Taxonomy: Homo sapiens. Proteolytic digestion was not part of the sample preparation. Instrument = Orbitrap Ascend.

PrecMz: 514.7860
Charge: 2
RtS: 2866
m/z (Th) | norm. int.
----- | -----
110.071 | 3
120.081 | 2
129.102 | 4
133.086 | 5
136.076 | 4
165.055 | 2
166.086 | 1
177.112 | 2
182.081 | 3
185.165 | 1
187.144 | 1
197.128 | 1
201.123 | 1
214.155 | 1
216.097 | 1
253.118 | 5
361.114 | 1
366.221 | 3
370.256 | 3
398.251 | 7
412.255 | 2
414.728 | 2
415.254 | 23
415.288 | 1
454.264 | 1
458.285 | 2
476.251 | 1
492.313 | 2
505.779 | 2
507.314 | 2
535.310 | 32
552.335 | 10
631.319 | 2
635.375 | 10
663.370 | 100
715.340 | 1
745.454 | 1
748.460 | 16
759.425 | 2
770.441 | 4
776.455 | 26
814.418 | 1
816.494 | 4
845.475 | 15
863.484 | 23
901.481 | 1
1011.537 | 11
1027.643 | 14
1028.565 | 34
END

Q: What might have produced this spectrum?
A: RAAVHQISF
Assignment confidence: 99%

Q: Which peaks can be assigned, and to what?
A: 110.071: immonium H, 120.081: immonium F, 166.086: y1, 201.123: int. IS, 253.118: y2, 370.256: a4, 398.251: b4, 476.251: y4-H2O, 505.779: parent-H2O(2+), 507.314: a5, 535.310: b5, 631.319: y5, 635.375: a6, 663.370: b6, 748.460: a7, 759.425: b7-NH3, 776.455: b7, 845.475: b8-H2O, 863.484: b8, 1028.565: parent